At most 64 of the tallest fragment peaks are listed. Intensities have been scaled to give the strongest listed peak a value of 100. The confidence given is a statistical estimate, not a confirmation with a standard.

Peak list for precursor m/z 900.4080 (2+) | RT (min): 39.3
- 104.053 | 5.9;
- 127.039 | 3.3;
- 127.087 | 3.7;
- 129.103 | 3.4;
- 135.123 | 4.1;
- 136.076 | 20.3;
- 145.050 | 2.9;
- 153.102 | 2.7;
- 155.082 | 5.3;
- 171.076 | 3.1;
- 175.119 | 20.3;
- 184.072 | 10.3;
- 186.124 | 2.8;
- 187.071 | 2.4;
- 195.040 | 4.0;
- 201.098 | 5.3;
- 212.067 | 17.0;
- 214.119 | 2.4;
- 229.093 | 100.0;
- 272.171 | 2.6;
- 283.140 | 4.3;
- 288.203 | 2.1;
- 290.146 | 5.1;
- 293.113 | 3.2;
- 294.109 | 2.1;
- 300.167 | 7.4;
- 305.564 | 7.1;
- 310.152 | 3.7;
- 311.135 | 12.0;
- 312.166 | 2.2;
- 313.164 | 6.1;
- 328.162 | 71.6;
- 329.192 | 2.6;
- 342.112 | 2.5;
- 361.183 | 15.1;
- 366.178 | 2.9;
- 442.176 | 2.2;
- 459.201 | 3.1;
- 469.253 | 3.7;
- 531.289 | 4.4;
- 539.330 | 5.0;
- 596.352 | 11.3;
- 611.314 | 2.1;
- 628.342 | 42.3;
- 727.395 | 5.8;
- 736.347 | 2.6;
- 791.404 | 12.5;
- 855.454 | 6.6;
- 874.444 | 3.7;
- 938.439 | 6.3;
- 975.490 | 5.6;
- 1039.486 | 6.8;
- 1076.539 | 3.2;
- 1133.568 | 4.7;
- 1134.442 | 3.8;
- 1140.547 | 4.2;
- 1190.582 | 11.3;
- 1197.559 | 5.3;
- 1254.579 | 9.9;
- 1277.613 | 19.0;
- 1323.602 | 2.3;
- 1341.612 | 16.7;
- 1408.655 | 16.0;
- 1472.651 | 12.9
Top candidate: NNVMSGGTTM(ox)YPGIADR 99%
Modified residues: oxidation on M10
Molecular formula: C73H118N22O27S2
Theoretical neutral mass: 1798.7978 Da
Bonds covered: 13 of 16
Protein's organism: Mus musculus
Precursor neutral mass: 1798.801 Da
Identified fragments:
immonium M 104.053
int(PG-CO) 127.087
immonium Y 136.076
int(PG) 155.082
y1 175.119
int(NV-CO) 186.124
int(AD) 187.071
a2 201.098
b2-NH3 212.067
int(NV) 214.119
b2 229.093
y2 290.146
a3 300.167
b3-H2O 310.152
b3-NH3 311.135
b3 328.162
y3 361.183
b4-NH3 442.176
b4 459.201
y5 531.289
y6-NH3 611.314
y6 628.342
y7 791.404
y8-CH4SO 874.444
y8 938.439
y9-CH4SO 975.490
y9 1039.486
y10-CH4SO 1076.539
y12-CH4SO 1190.582
y11 1197.559
y12 1254.579
y13-CH4SO 1277.613
y13-H2O 1323.602
y13 1341.612
y14-CH4SO 1408.655
y14 1472.651

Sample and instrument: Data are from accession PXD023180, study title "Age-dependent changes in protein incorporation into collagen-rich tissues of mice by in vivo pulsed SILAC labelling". Organism(s): Mus musculus. Sample details: treatment: pulsed SILAC heavy lysine diet. Protein cleavage by trypsin. Precursors were fragmented using HCD.